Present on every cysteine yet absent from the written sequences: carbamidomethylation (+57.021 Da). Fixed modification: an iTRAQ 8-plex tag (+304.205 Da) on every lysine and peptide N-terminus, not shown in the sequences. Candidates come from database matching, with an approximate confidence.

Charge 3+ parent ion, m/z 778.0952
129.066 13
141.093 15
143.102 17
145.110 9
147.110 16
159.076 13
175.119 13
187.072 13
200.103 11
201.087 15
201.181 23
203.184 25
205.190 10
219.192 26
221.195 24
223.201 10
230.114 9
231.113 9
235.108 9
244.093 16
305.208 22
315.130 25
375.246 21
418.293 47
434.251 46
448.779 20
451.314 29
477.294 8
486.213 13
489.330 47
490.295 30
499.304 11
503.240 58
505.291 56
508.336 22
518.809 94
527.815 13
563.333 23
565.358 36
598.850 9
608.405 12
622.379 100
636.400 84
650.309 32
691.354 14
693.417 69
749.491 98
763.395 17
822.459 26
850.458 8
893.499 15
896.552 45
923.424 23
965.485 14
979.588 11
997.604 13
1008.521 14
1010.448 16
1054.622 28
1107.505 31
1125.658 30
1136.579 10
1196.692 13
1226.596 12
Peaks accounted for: 129.066 internal GA | 159.076 internal TG | 187.072 internal AD | 200.103 internal GAA | 201.087 internal AE | 230.114 internal TGA | 244.093 internal GAD | 315.130 internal AGAD | 418.293 b1 | 451.314 y1 | 489.330 b2 | 508.336 y2 | 565.358 y3 | 608.405 a3 | 622.379 y4 | 636.400 b3 | 693.417 y5 | 749.491 b4 | 822.459 y6 | 893.499 y7 | 896.552 b5 | 979.588 b6-18 | 997.604 b6 | 1008.521 y8 | 1054.622 b7 | 1125.658 b8 | 1136.579 y10 | 1196.692 b9
Best candidate: LAFLFTGAAGADAEAGGGK
Certainty: firm
Mods: only the fixed ones
Elemental formula: C91[13C]14H166N26[15N]2O31
Theoretical neutral mass: 2331.2684 Da
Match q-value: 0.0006
Neutral mass: 2331.264 Da
Termini: one end was not made by the enzyme

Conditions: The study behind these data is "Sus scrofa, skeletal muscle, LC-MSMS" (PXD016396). The specimen is from Sus scrofa domesticus. Sample details: run type: fraction series; strain: Duroc x Landrace x Large White crossbred; material: longissimus dorsi skeletal muscle; multiplexed diets: control (1.31% lysine), lysine deficiency (0.83% lysine), lysine rescue, pooled reference; fraction: 8. Peptides were generated by digestion with trypsin. Instrument = Orbitrap Fusion; fragmentation = HCD.